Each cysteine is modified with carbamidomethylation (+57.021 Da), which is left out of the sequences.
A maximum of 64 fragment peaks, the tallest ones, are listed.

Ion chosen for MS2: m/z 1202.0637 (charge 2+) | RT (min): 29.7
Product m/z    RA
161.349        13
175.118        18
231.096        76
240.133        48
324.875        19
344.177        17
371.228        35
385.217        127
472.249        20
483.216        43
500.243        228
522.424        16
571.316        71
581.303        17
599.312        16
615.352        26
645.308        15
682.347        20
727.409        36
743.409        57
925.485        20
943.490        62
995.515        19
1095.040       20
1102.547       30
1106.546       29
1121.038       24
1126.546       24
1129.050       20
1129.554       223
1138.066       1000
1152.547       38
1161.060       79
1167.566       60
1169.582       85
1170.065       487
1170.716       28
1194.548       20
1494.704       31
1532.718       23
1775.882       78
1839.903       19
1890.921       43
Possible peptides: {"RIDDVM[+15.9949]VGNAM[+15.9949]PEAEQGLNVGR": "probable"}
PTMs: oxidation on M6 and oxidation on M11
Calculated monoisotopic mass: 2402.1318 Da
Precursor error: -7.9 ppm
Explained intensity: 40%
Backbone bonds with an ion: 8 of 21
Organism: Flavobacterium johnsoniae
Order not shown by the fragments: R1-D3, M6-M11, P12-E13, A14-E15, G17-G21
Ions assigned:
1170.065 precursor-CH4SO 2+
500.243 b4
385.217 b3
1169.582 y11
571.316 a5
943.490 y9
743.409 y7
483.216 b4-NH3
1152.547 y11-NH3
615.352 y6
472.249 a4
682.347 b6-CH4SO
925.485 y9-H2O
175.118 y1
581.303 b5-H2O
599.312 b5

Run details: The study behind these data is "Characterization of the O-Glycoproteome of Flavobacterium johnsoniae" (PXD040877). The sample is from Flavobacterium johnsoniae UW101. The proteins had been digested by trypsin. MS used: Orbitrap Fusion Lumos.